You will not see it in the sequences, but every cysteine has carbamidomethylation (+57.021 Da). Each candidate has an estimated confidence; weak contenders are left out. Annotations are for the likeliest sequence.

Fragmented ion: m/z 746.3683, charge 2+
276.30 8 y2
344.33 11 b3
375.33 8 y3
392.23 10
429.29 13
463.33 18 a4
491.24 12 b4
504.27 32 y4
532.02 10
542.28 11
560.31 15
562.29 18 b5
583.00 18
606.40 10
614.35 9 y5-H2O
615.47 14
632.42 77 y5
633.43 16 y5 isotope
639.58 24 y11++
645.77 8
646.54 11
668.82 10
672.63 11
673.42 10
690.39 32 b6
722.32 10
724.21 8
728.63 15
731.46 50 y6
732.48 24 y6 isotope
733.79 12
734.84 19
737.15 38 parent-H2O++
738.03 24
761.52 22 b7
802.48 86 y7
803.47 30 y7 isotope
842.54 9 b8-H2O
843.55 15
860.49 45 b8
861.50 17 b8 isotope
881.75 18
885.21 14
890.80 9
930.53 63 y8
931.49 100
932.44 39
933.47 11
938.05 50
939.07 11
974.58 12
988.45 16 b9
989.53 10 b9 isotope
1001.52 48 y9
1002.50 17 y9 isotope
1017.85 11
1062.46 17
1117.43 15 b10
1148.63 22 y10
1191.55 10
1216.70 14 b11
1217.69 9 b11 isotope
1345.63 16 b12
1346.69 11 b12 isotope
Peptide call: VDEFAQAVQEVEK
ID confidence: 0.99
Close rivals: none found
Chemical formula: C65H102N16O24
Order not shown by the fragments: V1-D2

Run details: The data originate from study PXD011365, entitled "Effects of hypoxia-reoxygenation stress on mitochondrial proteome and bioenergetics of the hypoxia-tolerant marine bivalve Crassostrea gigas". The analysed material came from Magallana gigas. Sample details: material: gill mitochondria; extract: phosphoprotein-enriched mitochondrial proteins. The digest was prepared with trypsin. Fragment m/z values are accurate only to about 0.5.